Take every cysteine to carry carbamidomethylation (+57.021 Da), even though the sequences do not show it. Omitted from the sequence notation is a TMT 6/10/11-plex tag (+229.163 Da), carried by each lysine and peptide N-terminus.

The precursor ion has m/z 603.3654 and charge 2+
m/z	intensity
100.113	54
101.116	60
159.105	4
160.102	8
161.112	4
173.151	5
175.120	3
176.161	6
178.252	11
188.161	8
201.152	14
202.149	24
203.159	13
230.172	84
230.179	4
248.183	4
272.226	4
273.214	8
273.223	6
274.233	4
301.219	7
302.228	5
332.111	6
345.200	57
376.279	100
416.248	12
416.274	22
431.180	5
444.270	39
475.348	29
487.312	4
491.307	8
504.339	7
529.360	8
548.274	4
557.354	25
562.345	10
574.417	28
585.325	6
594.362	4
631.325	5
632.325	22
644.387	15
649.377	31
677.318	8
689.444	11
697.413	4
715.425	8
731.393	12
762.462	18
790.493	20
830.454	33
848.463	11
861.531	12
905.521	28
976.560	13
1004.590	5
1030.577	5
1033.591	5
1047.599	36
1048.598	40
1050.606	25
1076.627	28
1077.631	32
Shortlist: {"DVISADK": 0.99}
Elemental formula: C47[13C]8H94N10[15N]2O17
Theoretical neutral mass: 1204.7069 Da
Explained intensity: 42%
Cleavages seen: 6 of 6
Protein match: Propeptide PepSY amd peptidase M4 (Dhaf_1316, B8G254)
Protein positions: 222-228
Taxon: Desulfitobacterium hafniense
Observed mass: 1204.716 Da
Residues the ladder does not order: none
Marked peaks: [(376.279, "y1"), (491.307, "y2"), (562.345, "y3"), (649.377, "y4"), (762.462, "y5"), (861.531, "y6"), (345.200, "b1"), (444.270, "b2"), (557.354, "b3"), (644.387, "b4"), (715.425, "b5"), (830.454, "b6"), (697.413, "b5-H2O"), (416.274, "a2"), (529.360, "a3"), (594.362, "parent-H2O²⁺"), (230.172, "whole tag")]

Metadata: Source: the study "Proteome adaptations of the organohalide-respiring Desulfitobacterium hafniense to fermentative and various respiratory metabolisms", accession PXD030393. The sample comes from Desulfitobacterium hafniense DCB-2. Enzyme used for proteolysis: trypsin. Fragmentation by HCD; spectra measured on Orbitrap Fusion Lumos.